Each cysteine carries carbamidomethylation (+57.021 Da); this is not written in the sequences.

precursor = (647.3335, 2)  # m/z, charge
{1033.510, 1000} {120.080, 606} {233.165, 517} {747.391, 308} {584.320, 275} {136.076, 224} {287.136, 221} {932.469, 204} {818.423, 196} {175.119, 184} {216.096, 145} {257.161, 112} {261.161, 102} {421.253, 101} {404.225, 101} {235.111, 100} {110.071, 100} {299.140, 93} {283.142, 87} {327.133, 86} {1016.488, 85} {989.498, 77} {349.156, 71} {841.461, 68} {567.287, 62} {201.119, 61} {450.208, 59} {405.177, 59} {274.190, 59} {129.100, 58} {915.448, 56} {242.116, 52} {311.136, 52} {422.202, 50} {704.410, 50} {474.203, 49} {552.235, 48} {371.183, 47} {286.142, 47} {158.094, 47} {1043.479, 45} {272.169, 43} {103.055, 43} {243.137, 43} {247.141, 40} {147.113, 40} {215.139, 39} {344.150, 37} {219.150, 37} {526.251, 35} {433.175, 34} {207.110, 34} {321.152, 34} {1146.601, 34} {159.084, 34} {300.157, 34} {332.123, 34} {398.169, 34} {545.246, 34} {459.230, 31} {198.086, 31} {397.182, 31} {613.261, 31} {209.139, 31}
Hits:
1. FITNAYYFVR (99%)
Formula: C64H88N14O15; Theoretical neutral mass: 1292.6554 Da; Precursor error: -2.2 ppm; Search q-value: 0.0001; Protein match: Glycosylphosphatidylinositol anchored molecule like (GML, G1T8J1); Residues: 86-95; Taxon: Oryctolagus cuniculus; Order not fixed by the main ion series: none
Identified fragments: 1033.510 y8 | 120.080 immonium F | 233.165 a2 | 747.391 y5 | 584.320 y4 | 136.076 immonium Y | 287.136 internal TNA | 932.469 y7 | 818.423 y6 | 175.119 y1 | 257.161 y2-17 | 261.161 b2 | 421.253 y3 | 404.225 y3-17 | 299.140 internal YY-28 | 327.133 internal YY | 1016.488 y8-17 | 567.287 y4-17 | 274.190 y2 | 915.448 y7-17 | 474.203 internal YYF | 158.094 y1-17 | 215.139 internal IT | 1146.601 y9 | 545.246 internal AYYF | 459.230 b4-17

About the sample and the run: The sample was prepared from Oryctolagus cuniculus cuniculus. Sample conditions: strain: paternal line R; material: spermatozoa. Protein digestion was performed with trypsin. Measurements were performed with TripleTOF 5600 as the instrument.